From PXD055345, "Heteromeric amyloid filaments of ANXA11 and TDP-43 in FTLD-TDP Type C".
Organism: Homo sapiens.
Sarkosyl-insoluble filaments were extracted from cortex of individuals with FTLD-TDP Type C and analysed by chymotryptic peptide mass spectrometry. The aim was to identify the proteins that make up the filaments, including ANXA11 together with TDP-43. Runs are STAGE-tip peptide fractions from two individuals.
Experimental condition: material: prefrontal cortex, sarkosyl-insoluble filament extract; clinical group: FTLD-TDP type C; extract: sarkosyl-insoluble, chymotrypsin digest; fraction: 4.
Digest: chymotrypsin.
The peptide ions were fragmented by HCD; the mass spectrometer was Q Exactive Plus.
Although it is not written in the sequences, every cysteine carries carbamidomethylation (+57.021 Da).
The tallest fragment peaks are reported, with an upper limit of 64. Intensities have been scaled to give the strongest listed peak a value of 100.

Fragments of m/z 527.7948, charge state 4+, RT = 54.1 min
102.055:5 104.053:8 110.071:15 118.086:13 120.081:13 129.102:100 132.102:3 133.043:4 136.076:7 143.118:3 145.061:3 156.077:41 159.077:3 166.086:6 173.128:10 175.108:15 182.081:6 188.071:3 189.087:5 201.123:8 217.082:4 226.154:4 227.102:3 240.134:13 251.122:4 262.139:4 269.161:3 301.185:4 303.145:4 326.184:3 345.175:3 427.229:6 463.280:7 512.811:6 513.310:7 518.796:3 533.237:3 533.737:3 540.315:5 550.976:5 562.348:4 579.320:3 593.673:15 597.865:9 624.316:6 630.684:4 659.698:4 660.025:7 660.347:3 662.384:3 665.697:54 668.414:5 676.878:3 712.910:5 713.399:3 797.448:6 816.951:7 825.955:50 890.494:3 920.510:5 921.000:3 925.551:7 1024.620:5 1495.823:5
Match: ISEKPETEAVVKEKLTGLH
How sure: 0.99
Not ruled out: none found
Mods: none
Theoretical neutral mass: 2107.1525 Da
Mass error: -1.1 ppm
Explained intensity: 54%
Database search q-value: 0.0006
Observed mass: 2107.150 Da
Order taken from the database: P5-E6
Matched peaks: imm(E) 102.055, imm(H) 110.071, y1 156.077, int TG 159.077, a2 173.128, int SE-CO 189.087, b2 201.123, int SE 217.082, int KP 226.154, int PE 227.102, y2 269.161, y3 326.184, int SEK 345.175, y4 427.229, y8++ 463.280, y9++ 512.811, y9++ M+1 513.310, y5 540.315, y15+++ 550.976, y10++ 562.348, y16+++ 593.673, y11++ 597.865, y12++ 662.384, y18+++ 665.697, y6 668.414, y13++ 712.910, y7 797.448, y15-H2O++ 816.951, y15++ 825.955, b17++ 920.510, y8 925.551, y9 1024.620